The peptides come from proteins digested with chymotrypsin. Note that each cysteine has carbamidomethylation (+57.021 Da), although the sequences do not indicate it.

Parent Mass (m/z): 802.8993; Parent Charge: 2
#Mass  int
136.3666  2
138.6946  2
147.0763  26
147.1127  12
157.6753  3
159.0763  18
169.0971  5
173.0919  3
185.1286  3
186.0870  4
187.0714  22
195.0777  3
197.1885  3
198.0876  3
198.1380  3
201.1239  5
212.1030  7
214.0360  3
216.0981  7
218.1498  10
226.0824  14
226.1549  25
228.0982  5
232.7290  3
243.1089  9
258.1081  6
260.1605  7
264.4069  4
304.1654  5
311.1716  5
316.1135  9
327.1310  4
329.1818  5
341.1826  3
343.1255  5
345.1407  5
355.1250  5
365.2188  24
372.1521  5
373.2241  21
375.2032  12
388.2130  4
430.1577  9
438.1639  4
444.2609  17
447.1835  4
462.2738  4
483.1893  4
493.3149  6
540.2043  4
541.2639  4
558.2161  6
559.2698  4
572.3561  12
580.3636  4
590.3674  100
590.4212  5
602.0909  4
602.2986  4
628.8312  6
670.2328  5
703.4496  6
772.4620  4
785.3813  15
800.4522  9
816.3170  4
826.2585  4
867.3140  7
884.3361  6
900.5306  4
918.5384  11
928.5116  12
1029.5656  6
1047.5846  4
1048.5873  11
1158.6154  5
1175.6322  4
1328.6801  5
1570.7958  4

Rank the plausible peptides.
DAENQENTIPKFAK
Reliability: near certain, 99%
Next best: none found

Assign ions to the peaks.
y1 147.1127, a2 159.0763, b2 187.0714, int. NT-H2O 198.0876, y2-NH3 201.1239, int. NT 216.0981, y2 218.1498, int. PK 226.1549, int. NQ 243.1089, int. QE 258.1081, int. NTI-H2O 311.1716, b3 316.1135, int. ENT-H2O 327.1310, int. NTI 329.1818, int. ENT 345.1407, y3 365.2188, int. ENQ 372.1521, int. PKF 373.2241, b4 430.1577, int. PKFA 444.2609, y4 493.3149, b5-H2O 540.2043, b5 558.2161, y5 590.3674, b6-NH3 670.2328, y6 703.4496, b8-H2O 884.3361, y8-H2O 900.5306, y8 918.5384, y9-H2O 1029.5656, y9 1047.5846, y10-NH3 1158.6154, y10 1175.6322

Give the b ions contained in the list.
b2, b3, b4 and b5.